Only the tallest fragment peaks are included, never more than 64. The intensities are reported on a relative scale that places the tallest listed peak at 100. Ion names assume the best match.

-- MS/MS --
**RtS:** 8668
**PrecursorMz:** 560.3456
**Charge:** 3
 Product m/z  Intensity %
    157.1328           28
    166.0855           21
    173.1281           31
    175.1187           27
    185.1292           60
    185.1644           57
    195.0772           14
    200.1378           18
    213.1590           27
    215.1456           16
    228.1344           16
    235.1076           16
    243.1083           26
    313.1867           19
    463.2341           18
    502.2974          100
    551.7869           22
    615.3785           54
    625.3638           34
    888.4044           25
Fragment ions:
ion	m/z
y5	502.30
y6	615.38
b2	185.13
b6	625.36
a2	157.13
internal LV-CO	185.16
internal NL-CO	200.14
internal LV	213.16
internal NL	228.13
internal GNA	243.11
internal ALQ	313.19
Candidate: IALQQALVNLLGNAIK [0.90]
PTMs: none
Calculated mass: 1678.0141 Da
Error: +0.5 ppm
Share of listed intensity explained: 70%
Source protein: histidine kinase (SPO0163, Q5LWV8)
Species: Ruegeria pomeroyi
Precursor neutral mass: 1678.015 Da

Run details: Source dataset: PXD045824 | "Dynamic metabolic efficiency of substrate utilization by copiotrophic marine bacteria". Species listed for the study: Alteromonas macleodii and Ruegeria pomeroyi DSS-3. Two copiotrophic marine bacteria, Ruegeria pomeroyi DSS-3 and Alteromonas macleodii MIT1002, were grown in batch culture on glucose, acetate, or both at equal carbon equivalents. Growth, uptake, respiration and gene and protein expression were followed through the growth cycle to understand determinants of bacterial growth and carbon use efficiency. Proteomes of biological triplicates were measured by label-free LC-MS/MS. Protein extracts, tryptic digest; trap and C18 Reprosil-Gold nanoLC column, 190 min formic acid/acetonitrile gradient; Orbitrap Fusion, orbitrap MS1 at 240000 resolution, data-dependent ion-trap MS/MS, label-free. The protein sample was treated with trypsin for digestion. Acquired on Orbitrap Fusion.